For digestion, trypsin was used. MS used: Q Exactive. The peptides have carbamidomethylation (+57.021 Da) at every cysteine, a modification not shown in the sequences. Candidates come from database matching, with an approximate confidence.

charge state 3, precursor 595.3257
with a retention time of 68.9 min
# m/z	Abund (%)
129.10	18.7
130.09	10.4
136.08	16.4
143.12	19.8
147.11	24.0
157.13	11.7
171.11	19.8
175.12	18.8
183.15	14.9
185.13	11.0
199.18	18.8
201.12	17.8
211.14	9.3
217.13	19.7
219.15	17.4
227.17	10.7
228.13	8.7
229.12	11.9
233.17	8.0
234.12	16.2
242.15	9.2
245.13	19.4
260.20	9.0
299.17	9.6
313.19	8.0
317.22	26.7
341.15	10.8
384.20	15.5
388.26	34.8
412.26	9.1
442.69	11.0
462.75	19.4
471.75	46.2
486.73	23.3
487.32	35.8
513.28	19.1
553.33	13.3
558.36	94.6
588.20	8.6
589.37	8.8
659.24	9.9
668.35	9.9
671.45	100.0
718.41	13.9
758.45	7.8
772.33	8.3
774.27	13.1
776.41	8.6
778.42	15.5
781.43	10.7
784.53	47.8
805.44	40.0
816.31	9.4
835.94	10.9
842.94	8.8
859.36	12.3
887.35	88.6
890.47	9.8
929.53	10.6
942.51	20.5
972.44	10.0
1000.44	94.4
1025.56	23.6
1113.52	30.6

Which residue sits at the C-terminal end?
Lysine (K).

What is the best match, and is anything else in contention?
LDN[Deamidated]GHYDAIILAVAGLK, probable, 90%

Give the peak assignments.
129.10 (y1-H2O) | 130.09 (y1-NH3) | 136.08 (Y immonium) | 143.12 (internal-AV-CO) | 147.11 (y1) | 157.13 (internal-AI-CO) | 171.11 (internal-AV) | 185.13 (internal-AI) | 199.18 (internal-II-CO) | 201.12 (a2) | 227.17 (internal-II) | 228.13 (internal-VAG) | 229.12 (b2) | 242.15 (internal-AVA) | 260.20 (y2) | 299.17 (internal-AVAG) | 317.22 (y3) | 388.26 (y4) | 487.32 (y5) | 558.36 (y6) | 671.45 (y7) | 778.42 (y15^2+) | 784.53 (y8) | 835.94 (y16^2+) | 859.36 (a8) | 887.35 (b8) | 972.44 (a9) | 1000.44 (b9) | 1113.52 (b10)